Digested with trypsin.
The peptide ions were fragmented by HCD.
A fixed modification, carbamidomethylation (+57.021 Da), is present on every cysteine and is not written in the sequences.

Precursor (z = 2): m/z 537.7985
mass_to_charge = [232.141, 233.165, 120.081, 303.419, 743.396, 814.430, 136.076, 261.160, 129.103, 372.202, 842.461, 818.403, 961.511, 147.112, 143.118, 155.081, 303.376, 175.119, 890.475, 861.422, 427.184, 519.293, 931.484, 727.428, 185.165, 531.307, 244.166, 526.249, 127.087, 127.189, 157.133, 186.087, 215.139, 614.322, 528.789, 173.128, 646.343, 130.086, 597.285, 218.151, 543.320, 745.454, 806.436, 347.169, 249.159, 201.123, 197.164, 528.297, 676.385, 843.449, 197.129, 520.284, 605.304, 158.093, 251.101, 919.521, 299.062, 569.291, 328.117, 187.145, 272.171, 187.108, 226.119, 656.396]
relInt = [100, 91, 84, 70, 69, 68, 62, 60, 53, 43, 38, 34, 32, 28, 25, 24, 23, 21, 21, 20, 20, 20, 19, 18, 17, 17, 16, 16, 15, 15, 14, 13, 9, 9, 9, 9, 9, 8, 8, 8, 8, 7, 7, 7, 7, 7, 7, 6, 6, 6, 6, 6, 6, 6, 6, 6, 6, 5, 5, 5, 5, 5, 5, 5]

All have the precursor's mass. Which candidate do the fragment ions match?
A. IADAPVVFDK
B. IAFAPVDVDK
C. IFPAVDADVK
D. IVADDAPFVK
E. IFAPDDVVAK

Best fit: E
Count the b and y ions that match: 3 for A, 5 for B, 5 for C, 2 for D and 8 for E.

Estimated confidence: very high, 99%
Fragment assignments:
y1	147.112
y2	218.151
y6	646.343
y7	743.396
y7++	372.202
y8	814.430
y9	961.511
b2	261.160
y1-H2O	129.103
y1-NH3	130.086
y2-NH3	201.123
a2	233.165
p-H2O++	528.789
int(PDD)	328.117
int(PDDV)	427.184
int(PDDVV)	526.249
int(PDDVVA)	597.285
imm F	120.081